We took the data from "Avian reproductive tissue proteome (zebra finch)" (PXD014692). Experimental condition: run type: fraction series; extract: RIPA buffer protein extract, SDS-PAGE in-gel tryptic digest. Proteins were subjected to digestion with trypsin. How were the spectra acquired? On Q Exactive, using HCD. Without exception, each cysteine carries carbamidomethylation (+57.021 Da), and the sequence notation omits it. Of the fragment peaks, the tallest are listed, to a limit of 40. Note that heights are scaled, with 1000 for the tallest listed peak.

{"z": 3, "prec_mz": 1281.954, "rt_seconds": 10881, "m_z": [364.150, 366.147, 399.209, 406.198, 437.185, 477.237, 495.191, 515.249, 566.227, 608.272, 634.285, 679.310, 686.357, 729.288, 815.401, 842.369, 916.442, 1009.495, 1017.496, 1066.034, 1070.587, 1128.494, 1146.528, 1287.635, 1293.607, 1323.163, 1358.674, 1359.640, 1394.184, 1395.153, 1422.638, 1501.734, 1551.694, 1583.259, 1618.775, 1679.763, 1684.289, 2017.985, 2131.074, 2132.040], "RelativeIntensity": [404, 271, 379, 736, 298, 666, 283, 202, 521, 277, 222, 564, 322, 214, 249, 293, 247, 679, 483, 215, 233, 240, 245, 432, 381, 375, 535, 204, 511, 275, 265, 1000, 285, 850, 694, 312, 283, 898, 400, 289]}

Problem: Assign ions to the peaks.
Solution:
399.209 → y3 +SHR
686.357 → y6 +TSV
815.401 → y7 +E
916.442 → y8 +T
1017.496 → y9 +T
1146.528 → y10 +E
1293.607 → y11 +F
1422.638 → y12 +E
1551.694 → y13 +E
1679.763 → y14 +Q
2017.985 → y17 +PLK
1009.495 → y17^2+
2131.074 → y18 +I
1066.034 → y18^2+
1287.635 → y23^2+
1323.163 → y24^2+ +A
1358.674 → y25^2+ +A
1394.184 → y26^2+ +A
1501.734 → y28^2+ +SQ
1583.259 → y29^2+ +Y
1618.775 → y30^2+ +A
1684.289 → y31^2+ +M
406.198 → b3 +IEY
477.237 → b4 +A
608.272 → b5 +M
679.310 → b6 +A
842.369 → b7 +Y
1128.494 → b10 +SQA
364.150 → int. EYA
366.147 → int. YAM
437.185 → int. YAMA
495.191 → int. EYAM

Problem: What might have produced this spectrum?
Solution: IEYAMAYSQAAAGALSDIPLKQEEFETTETSVSHR
Estimated confidence: 0.99